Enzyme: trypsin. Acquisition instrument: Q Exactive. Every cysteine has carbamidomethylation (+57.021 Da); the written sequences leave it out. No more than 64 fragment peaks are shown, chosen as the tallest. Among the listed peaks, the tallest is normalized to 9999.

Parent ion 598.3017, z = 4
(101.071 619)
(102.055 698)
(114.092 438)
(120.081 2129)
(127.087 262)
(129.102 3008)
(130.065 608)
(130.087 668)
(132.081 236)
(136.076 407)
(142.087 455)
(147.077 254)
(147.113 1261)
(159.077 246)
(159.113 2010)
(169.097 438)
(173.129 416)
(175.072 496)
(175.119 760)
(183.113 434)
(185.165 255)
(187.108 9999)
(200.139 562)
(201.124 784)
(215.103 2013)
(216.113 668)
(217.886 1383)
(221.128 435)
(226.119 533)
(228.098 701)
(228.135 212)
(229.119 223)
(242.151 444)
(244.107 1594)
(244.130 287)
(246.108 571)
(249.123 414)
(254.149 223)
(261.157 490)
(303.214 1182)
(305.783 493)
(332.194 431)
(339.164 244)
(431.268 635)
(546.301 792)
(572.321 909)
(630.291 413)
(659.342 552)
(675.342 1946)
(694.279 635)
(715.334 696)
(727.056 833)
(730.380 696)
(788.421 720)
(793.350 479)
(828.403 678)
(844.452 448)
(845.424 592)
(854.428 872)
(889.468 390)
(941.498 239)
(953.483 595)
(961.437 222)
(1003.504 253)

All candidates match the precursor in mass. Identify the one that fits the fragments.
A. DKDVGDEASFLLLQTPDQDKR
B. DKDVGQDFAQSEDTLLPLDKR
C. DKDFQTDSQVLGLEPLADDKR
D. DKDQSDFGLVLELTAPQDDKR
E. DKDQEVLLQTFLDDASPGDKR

E, DKDQEVLLQTFLDDASPGDKR. A count of matched b and y ions gives 4 for A, 3 for B, 3 for C, 4 for D and 11 for E.

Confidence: very high, 99%
Ion assignments: 101.07 = immonium Q, 102.06 = immonium E, 120.08 = immonium F, 175.12 = y1, 226.12 = b2-H2O, 244.11 = b4²⁺, 244.13 = b2, 303.21 = y2, 572.32 = y5, 659.34 = y6, 715.33 = b6, 730.38 = y7, 828.40 = b7, 845.42 = y8, 941.50 = b8